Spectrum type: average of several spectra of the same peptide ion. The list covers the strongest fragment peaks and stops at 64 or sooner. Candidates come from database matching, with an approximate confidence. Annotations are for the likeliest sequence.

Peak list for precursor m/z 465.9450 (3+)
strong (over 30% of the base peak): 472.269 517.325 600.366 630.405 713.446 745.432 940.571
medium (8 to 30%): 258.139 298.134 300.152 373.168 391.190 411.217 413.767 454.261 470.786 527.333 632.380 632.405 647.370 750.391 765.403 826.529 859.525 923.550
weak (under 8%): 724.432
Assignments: 258.139 is y(2)-H2O, 413.767 is y(7)++, 454.261 is y(4)-H2O, 470.786 is y(8)++, 472.269 is y(4), 527.333 is y(9)++, 600.366 is y(5), 632.380 is y(11)-NH3++, 713.446 is y(6), 826.529 is y(7), 923.550 is y(8)-NH3, 940.571 is y(8)
Assignment: DNLLNLLKPVEK (confidence 0.99)
Modified residues: none

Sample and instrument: Species of origin: Zea mays. Acquired with CID fragmentation.